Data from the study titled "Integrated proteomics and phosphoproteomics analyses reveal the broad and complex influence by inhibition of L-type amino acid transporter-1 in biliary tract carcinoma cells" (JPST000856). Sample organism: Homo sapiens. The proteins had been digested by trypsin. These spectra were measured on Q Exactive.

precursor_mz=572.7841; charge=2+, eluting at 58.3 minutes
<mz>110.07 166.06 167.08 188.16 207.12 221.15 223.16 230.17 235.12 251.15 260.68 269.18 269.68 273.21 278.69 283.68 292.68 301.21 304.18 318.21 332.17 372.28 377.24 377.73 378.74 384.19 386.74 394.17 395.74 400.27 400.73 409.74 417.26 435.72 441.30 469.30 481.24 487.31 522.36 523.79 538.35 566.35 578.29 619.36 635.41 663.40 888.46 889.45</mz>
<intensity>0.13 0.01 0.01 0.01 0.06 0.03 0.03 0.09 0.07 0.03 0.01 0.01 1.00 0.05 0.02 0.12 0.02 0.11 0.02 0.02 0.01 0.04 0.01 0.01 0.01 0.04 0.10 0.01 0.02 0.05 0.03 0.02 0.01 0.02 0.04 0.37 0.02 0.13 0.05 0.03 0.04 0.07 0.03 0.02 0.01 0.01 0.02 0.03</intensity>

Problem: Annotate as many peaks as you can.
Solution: y3 +HLD 384.19 | y4 +P 481.24 | y5 +P 578.29 | b1 +[TMT6plex]-A 301.21 | b2 +V 400.27 | b3-H3PO4 469.30 | b4-H3PO4 566.35 | b5-H3PO4 663.40 | b6-H3PO4^2+ 400.73 | a1 273.21 | a2 372.28 | prec-H3PO4^2+ 523.79 | PPH internal 332.17 | imm. H 110.07 | whole tag 230.17

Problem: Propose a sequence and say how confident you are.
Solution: {"[TMT6plex]-AVS[Phospho]PPHLD": "99%"}

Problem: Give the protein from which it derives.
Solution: Protein PML (PML, P29590), residues 516 to 523.

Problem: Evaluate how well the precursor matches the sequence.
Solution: The m/z should be 572.7837 in theory, so the error is +0.7 ppm.

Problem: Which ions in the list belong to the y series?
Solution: y3, y4 and y5.